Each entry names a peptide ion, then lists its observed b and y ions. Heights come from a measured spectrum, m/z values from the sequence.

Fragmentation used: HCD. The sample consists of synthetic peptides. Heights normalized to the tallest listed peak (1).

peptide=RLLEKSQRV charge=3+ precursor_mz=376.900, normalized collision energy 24
245.14(0.14) (y4++),
270.19(0.10) (b2),
309.19(0.14) (y5++),
364.23(0.10) (b6++),
383.28(0.38) (b3),
402.25(0.19) (y3),
489.28(1.00) (y4),
512.32(0.67) (b4),
617.37(0.14) (y5),
640.41(0.14) (b5)

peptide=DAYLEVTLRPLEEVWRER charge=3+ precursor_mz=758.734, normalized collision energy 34
175.12(0.39) (y1),
187.07(0.28) (b2),
304.16(0.05) (y2),
323.67(0.03) (y4++),
350.13(0.79) (b3),
373.21(0.23) (y5++),
437.73(0.20) (y6++),
460.26(0.02) (y3),
463.22(0.16) (b4),
592.26(0.07) (b5),
607.32(0.15) (y9++),
646.34(0.04) (y4),
685.37(0.08) (y10++),
741.91(0.14) (y11++),
745.41(0.04) (y5),
792.44(0.38) (y12++),
841.97(0.56) (y13++),
874.45(0.04) (y6),
906.49(1.00) (y14++),
963.03(0.68) (y15++),
986.02(0.03) (b16++),
1044.57(0.22) (y16++),
1050.54(0.08) (b17++),
1061.56(0.04) (b9),
1213.63(0.07) (y9),
1400.74(0.02) (b12)

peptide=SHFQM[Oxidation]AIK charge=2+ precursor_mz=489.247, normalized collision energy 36
147.11(0.36) (y1),
225.10(1.00) (b2),
250.62(0.05) (b4++),
260.20(0.11) (y2),
324.13(0.15) (b5++),
331.23(0.08) (y3),
372.17(0.20) (b3),
445.73(0.08) (y7++),
478.27(0.05) (y4),
500.23(0.25) (b4),
606.33(0.04) (y5),
647.26(0.14) (b5),
718.30(0.11) (b6),
753.40(0.15) (y6)

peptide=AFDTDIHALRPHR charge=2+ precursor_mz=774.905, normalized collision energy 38
175.12(0.94) (y1),
219.11(0.20) (b2),
334.14(0.22) (b3),
409.23(0.52) (y3),
435.19(0.05) (b4),
443.76(0.26) (y7++),
500.30(1.00) (y8++),
550.21(0.19) (b5),
557.82(0.07) (y9++),
565.33(0.05) (y4),
608.34(0.47) (y10++),
663.30(0.05) (b6),
678.42(0.06) (y5),
739.39(0.05) (y12++),
749.45(0.09) (y6),
800.36(0.13) (b7),
871.39(0.12) (b8),
886.51(0.06) (y7),
984.48(0.07) (b9),
1114.62(0.03) (y9),
1140.58(0.06) (b10),
1374.69(0.12) (b12)

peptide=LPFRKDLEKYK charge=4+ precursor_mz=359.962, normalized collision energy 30
147.11(0.25) (y1),
211.14(0.01) (b2),
310.18(0.22) (y2),
340.70(0.07) (y5++),
379.22(0.08) (b6++),
409.57(0.11) (y9+++),
438.27(0.09) (y3),
441.92(1.00) (y10+++),
540.31(0.07) (y8++),
567.31(0.09) (y4),
613.85(0.55) (y9++),
680.40(0.07) (y5),
757.44(0.02) (b6),
795.42(0.02) (y6)

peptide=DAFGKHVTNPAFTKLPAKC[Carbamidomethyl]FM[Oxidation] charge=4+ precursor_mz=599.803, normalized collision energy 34
166.05(0.16) (y1),
187.07(0.22) (b2),
313.12(0.09) (y2),
328.66(0.05) (b6++),
334.14(0.03) (b3),
378.20(0.02) (b7++),
385.17(0.59) (y6++),
391.16(0.02) (b4),
420.22(0.02) (y10+++),
428.72(0.06) (b8++),
429.22(0.02) (b12+++),
441.71(0.04) (y7++),
473.15(0.12) (y3),
476.25(0.02) (y12+++),
485.74(0.09) (b9++),
505.76(0.01) (y8++),
519.26(0.04) (b5),
543.29(0.02) (b15+++),
556.29(0.07) (y9++),
569.79(0.12) (b11++),
601.25(0.14) (y4),
626.65(0.03) (y16+++),
629.82(0.07) (y10++),
643.32(0.08) (b12++),
656.32(0.06) (b6),
665.34(0.06) (y11++),
672.28(0.11) (y5),
688.36(0.04) (y18+++),
693.84(0.04) (b13++),
695.36(0.02) (b19+++),
713.86(0.14) (y12++),
737.38(0.05) (y19+++),
755.38(0.07) (b7),
757.89(0.02) (b14++),
769.34(1.00) (y6),
770.89(0.02) (y13++),
814.43(0.02) (b15++),
821.41(0.04) (y14++),
856.43(0.04) (b8),
870.94(0.02) (y15++),
882.42(0.14) (y7),
939.47(0.02) (y16++),
970.47(0.09) (b9),
1010.52(0.03) (y8),
1111.56(0.03) (y9),
1138.56(0.03) (b11),
1258.63(0.02) (y10),
1285.63(0.02) (b12)

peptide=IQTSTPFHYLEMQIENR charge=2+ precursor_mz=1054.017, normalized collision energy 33
175.12(0.23) (y1),
242.15(0.72) (b2),
289.16(0.42) (y2),
343.20(0.25) (b3),
418.20(0.16) (y3),
531.29(0.22) (y4),
659.35(0.20) (y5),
666.82(0.43) (y10++),
740.36(0.12) (y11++),
788.88(0.81) (b13++),
790.39(0.42) (y6),
839.41(0.31) (y13++),
882.92(0.14) (y14++),
912.46(0.19) (b8),
919.43(0.56) (y7),
933.45(0.42) (y15++),
997.48(0.07) (y16++),
1032.51(1.00) (y8),
1075.52(0.19) (b9),
1195.58(0.94) (y9),
1317.65(0.12) (b11),
1332.64(0.45) (y10),
1479.70(0.13) (y11),
1576.76(0.87) (y12)

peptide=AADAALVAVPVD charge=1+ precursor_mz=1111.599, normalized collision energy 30
143.08(0.02) (b2),
258.11(0.19) (b3),
329.15(0.26) (b4),
330.17(0.22) (y3),
400.18(0.57) (b5),
429.23(0.09) (y4),
513.27(0.77) (b6),
612.34(1.00) (b7),
683.37(0.82) (b8),
782.44(0.07) (b9)

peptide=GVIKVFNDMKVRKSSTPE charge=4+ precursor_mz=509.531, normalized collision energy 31
148.06(0.28) (y1),
157.10(0.26) (b2),
245.11(1.00) (y2),
270.18(0.05) (b3),
346.16(0.02) (y3),
379.73(0.01) (b7++),
388.21(0.04) (y10+++),
398.28(0.03) (b4),
437.25(0.02) (b8++),
452.25(0.01) (y8++),
497.34(0.11) (b5),
516.30(0.04) (y9++),
563.99(0.05) (b15+++),
581.82(0.09) (y10++),
589.31(0.26) (y15+++),
597.67(0.97) (b16+++),
616.35(0.03) (b11++),
627.01(0.38) (y16+++),
630.02(0.05) (b17+++),
639.33(0.10) (y11++),
644.41(0.04) (b6),
648.32(0.06) (y6),
696.35(0.10) (y12++),
758.46(0.04) (b7),
769.89(0.13) (y13++),
819.42(0.31) (y14++),
873.48(0.10) (b8),
883.47(0.03) (y15++)

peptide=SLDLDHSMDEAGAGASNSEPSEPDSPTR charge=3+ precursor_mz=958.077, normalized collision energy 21
175.12(0.01) (y1),
316.15(0.01) (b3),
336.67(0.03) (y6++),
373.22(0.08) (y3),
460.25(0.07) (y4),
493.23(0.46) (y9++),
557.75(0.03) (y10++),
575.28(0.01) (y5),
636.26(0.04) (b12++),
658.29(0.03) (y12++),
671.78(0.06) (b13++),
672.33(0.55) (y6),
681.32(0.01) (b6),
700.29(0.14) (b14++),
701.81(0.06) (y13++),
735.81(0.15) (b15++),
737.33(0.03) (y14++),
765.84(0.05) (y15++),
779.33(0.07) (b16++),
801.37(0.07) (y7),
829.87(0.05) (y17++),
836.35(0.06) (b17++),
865.38(0.03) (y18++),
879.87(0.20) (b18++),
888.41(0.04) (y8),
899.39(0.03) (b8),
944.39(0.32) (b19++),
985.46(1.00) (y9),
992.91(0.01) (b20++),
1014.42(0.04) (b9),
1036.43(0.02) (b21++),
1100.95(0.14) (b22++),
1114.50(0.11) (y10),
1143.46(0.06) (b10),
1201.53(0.12) (y11),
1214.50(0.11) (b11),
1250.51(0.03) (b25++),
1271.52(0.04) (b12),
1315.58(0.06) (y12),
1342.56(0.13) (b13),
1399.58(0.04) (b14),
1402.61(0.09) (y13),
1470.62(0.09) (b15),
1473.65(0.02) (y14),
1530.67(0.02) (y15),
1557.65(0.03) (b16),
1671.69(0.01) (b17),
1887.77(0.07) (b19)

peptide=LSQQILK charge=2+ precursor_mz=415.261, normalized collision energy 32
147.11(0.29) (y1),
201.12(0.17) (b2),
260.20(0.29) (y2),
329.18(0.02) (b3),
358.72(0.01) (y6++),
373.28(0.21) (y3),
457.24(0.39) (b4),
501.34(0.16) (y4),
570.32(0.07) (b5),
629.40(0.22) (y5),
716.43(1.00) (y6)

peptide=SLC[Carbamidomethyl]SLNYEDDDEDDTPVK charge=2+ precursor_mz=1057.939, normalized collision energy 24
147.11(0.08) (y1),
201.12(0.11) (b2),
246.18(0.02) (y2),
343.23(0.54) (y3),
361.15(0.36) (b3),
444.28(0.21) (y4),
448.19(0.20) (b4),
559.31(0.10) (y5),
561.27(0.14) (b5),
674.34(0.10) (y6),
675.31(0.19) (b6),
777.81(0.01) (y13++),
803.38(0.08) (y7),
834.35(0.05) (y14++),
838.38(0.23) (b7),
877.87(0.02) (y15++),
918.41(0.15) (y8),
957.88(0.59) (y16++),
967.42(0.07) (b8),
1014.42(0.02) (y17++),
1033.43(0.21) (y9),
1082.45(0.03) (b9),
1148.46(0.63) (y10),
1197.47(0.02) (b10),
1277.50(0.99) (y11),
1312.50(0.02) (b11),
1440.56(0.83) (y12),
1441.54(0.31) (b12),
1554.61(1.00) (y13),
1556.57(0.02) (b13),
1667.69(0.21) (y14),
1671.60(0.02) (b14),
1754.72(0.30) (y15),
1772.64(0.05) (b15),
1914.75(0.05) (y16),
1968.77(0.01) (b17)

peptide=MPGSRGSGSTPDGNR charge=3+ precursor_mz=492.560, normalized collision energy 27
279.64(0.17) (y5++),
330.16(0.02) (y6++),
346.18(0.07) (y3),
459.71(0.03) (b10++),
461.21(0.03) (y4),
558.26(0.21) (y5),
624.29(0.22) (y13++),
659.31(0.01) (y6),
672.82(1.00) (y14++),
673.31(0.64) (b7),
817.36(0.02) (b9),
918.41(0.04) (b10)